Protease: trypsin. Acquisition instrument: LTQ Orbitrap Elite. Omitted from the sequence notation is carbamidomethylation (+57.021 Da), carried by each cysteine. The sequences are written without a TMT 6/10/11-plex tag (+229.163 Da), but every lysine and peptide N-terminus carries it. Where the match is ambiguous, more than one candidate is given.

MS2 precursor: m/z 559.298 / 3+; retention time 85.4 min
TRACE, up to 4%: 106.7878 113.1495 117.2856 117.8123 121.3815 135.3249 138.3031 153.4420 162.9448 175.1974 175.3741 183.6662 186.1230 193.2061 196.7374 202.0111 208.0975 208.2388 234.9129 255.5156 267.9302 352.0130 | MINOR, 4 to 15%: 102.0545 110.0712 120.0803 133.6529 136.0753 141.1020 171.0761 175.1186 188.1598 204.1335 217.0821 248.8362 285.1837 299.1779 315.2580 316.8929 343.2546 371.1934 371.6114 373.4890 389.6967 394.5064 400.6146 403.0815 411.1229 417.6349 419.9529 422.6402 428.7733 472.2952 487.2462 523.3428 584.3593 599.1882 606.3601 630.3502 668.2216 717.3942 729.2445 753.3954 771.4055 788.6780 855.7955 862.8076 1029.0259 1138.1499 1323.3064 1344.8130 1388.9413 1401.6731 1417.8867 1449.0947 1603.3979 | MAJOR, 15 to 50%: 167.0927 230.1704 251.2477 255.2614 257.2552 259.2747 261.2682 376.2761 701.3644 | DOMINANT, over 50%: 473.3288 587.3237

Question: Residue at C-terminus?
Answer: K (lysine).

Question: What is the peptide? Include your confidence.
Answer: IEDPSSTDEPK
Confidence: high

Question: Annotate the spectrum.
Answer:
y1: 376.2761
y2: 473.3288
y4: 717.3942
b1: 343.2546
b2: 472.2952
b3: 587.3237
b5: 771.4055
y3-H2O: 584.3593
b5-H2O: 753.3954
a1: 315.2580
immonium E: 102.0545
tag ion: 230.1704